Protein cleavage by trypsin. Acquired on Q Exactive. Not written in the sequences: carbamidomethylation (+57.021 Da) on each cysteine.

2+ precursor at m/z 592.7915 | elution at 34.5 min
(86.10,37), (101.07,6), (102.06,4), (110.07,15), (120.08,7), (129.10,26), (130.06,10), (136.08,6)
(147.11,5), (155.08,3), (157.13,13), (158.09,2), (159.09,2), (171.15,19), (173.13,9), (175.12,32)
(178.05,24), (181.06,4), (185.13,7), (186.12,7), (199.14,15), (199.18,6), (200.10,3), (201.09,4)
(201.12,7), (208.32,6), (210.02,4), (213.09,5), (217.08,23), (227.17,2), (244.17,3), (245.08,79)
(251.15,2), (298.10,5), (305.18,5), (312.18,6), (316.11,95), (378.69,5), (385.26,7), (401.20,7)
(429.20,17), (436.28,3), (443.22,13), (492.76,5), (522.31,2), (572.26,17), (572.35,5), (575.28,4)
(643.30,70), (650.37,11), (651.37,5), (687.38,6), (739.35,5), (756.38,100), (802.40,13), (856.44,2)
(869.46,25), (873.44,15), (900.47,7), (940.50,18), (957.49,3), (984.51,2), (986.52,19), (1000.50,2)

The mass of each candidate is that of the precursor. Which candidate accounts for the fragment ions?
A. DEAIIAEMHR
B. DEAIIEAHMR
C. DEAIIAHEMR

Answer: A

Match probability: 99%
Fragment assignments: immonium L/I at 86.10 | immonium E at 102.06 | immonium H at 110.07 | internal AI-CO at 157.13 | y1-NH3 at 158.09 | y1 at 175.12 | internal AI at 185.13 | internal II-CO at 199.18 | internal EA at 201.09 | a2 at 217.08 | internal II at 227.17 | b2 at 245.08 | b3-H2O at 298.10 | y2 at 312.18 | b3 at 316.11 | y6++ at 378.69 | a4 at 401.20 | b4 at 429.20 | y3 at 443.22 | y4 at 572.26 | y5 at 643.30 | y6-NH3 at 739.35 | y6 at 756.38 | y7 at 869.46 | y8 at 940.50